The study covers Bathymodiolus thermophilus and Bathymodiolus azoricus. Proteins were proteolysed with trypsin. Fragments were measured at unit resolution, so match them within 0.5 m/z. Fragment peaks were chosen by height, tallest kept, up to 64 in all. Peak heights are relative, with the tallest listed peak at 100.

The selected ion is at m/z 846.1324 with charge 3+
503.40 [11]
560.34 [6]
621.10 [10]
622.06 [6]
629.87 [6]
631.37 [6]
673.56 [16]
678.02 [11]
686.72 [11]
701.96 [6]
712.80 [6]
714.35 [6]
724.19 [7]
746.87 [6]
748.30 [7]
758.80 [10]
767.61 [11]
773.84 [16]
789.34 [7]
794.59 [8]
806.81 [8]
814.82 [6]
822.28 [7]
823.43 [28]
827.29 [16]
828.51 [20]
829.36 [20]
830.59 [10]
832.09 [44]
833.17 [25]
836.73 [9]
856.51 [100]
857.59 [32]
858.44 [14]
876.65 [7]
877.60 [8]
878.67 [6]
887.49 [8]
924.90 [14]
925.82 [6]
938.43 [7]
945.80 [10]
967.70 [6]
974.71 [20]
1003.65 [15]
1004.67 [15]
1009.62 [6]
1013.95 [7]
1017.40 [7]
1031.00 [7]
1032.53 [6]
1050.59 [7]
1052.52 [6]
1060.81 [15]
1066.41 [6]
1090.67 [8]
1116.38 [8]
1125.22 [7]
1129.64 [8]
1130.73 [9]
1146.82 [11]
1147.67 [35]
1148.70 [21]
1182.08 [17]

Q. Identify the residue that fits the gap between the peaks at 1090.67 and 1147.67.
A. They sit 57.00 apart, and that matches glycine (G) (residue mass 57.02).

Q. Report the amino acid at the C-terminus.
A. Arginine, symbol R.

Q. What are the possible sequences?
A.
1) KFNLPLYPTTTIGSFPQTLEIR [99%]

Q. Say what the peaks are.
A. 503.40 (b4) | 631.37 (y5) | 724.19 (b13 2+) | 767.61 (b14 2+) | 832.09 (b15-H2O 2+) | 856.51 (y7) | 857.59 (y7 iso1) | 876.65 (b7) | 1003.65 (y8) | 1060.81 (b19 2+) | 1090.67 (y9) | 1116.38 (b20-H2O 2+) | 1125.22 (b20 2+) | 1129.64 (y10-H2O) | 1147.67 (y10) | 1148.70 (y10 iso1) | 1182.08 (b21 2+)

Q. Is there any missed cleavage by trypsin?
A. 1, namely after K1.